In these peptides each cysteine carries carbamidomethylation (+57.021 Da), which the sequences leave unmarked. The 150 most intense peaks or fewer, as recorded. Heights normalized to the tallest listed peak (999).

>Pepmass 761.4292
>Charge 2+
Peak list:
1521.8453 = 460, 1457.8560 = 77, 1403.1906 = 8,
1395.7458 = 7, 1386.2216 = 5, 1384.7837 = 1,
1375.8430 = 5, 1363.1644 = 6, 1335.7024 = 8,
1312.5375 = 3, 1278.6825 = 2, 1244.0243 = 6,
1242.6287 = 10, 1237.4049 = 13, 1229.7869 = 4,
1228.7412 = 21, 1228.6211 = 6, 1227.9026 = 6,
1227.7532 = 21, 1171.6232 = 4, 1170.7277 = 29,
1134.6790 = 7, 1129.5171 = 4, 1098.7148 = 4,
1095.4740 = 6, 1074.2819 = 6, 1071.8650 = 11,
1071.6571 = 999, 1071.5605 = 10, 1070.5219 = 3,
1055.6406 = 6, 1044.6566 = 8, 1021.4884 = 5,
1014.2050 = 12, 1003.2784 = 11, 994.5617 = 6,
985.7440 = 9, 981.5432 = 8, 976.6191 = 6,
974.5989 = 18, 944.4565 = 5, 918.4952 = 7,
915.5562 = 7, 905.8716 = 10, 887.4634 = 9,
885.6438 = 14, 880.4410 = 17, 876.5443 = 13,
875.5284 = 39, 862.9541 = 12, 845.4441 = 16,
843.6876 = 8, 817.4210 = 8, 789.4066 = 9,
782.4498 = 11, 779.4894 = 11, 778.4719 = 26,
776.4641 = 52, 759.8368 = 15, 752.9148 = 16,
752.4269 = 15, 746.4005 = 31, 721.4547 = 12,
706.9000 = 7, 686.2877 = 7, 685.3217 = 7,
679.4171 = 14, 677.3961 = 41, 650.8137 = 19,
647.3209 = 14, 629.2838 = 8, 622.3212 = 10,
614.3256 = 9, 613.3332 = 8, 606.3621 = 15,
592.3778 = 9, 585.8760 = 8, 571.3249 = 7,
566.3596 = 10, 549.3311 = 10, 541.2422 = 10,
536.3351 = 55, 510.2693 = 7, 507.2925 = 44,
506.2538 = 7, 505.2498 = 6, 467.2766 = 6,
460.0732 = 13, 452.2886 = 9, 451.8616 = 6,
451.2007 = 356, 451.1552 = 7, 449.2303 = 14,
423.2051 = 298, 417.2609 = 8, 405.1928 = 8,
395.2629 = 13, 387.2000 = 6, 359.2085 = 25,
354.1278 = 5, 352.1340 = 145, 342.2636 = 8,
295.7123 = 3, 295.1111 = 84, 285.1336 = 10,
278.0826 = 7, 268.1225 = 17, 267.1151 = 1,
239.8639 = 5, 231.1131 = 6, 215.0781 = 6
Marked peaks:
mz,ion
507.29,y4
606.36,y5
677.40,y6
776.46,y7
875.53,y8
974.60,y9
1071.66,y10
536.34,y10²⁺
1170.73,y11
585.88,y11²⁺
1227.75,y12
295.11,b2
352.13,b3
451.20,b4
647.32,b6
746.40,b7
845.44,b8
231.11,b2-CH4SO
387.20,b4-CH4SO
267.12,a2
423.21,a4
752.43,prec-H2O²⁺
752.91,prec-NH3²⁺
1521.85,prec
395.26,internal VPVV
Best hit: M(ox)FGVPVVVAVNVFK (0.99)
Mods: oxidation on M1; Formula: C73H116N16O17S; Precursor mass error: +0.9 ppm; Explained intensity: 77%; Backbone bonds with an ion: 9 of 13; Protein: C-1-tetrahydrofolate synthase, cytoplasmic (Mthfd1, Q922D8); Residues: 747-760; Protein's organism: Mus musculus; Neutral mass: 1520.844 Da; Order taken from the database: M1-F2, N11-K14

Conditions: The sample comes from Mus musculus. Sample conditions: material: kidney. The proteins were cleaved with trypsin. Recorded on timsTOF Pro. Fragment peaks have been charge-reduced to 1+ wherever their charge could be determined.